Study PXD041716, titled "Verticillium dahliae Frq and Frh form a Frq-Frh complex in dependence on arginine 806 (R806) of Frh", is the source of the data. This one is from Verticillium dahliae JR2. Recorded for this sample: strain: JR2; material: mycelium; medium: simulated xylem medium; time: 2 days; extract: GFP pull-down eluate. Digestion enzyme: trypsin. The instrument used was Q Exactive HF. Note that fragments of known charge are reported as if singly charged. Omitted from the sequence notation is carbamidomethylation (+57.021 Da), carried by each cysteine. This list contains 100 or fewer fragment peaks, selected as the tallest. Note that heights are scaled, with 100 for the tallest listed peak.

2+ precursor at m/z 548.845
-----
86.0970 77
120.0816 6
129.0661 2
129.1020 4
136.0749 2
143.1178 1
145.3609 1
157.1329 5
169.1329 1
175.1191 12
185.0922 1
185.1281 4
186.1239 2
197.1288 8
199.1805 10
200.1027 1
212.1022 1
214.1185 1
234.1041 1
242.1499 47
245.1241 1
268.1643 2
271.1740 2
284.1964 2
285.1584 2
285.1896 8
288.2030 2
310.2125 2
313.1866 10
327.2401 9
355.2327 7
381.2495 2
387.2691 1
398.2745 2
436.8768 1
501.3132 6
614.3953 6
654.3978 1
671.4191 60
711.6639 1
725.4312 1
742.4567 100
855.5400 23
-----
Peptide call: AGIIAGLNVLR
Confidence: tentative
Competing matches: AGLIAGLNVLR [tentative]
Assigned peaks for the first candidate: 742.46 is y7; 86.10 is Imm-L/I; 671.42 is y6; 242.15 is b3; 855.54 is y8; 175.12 is y1; 327.24 is a4; 355.23 is b4; 501.31 is y4; 614.40 is y5; 157.13 is internal-IA-CO; 185.13 is internal-IA; 288.20 is y2; 284.20 is internal-GII; 129.07 is b2; 271.17 is y2-NH3; 186.12 is internal-NV-CO; 725.43 is y7-NH3; 214.12 is internal-NV; 654.40 is y6-NH3; 387.27 is y3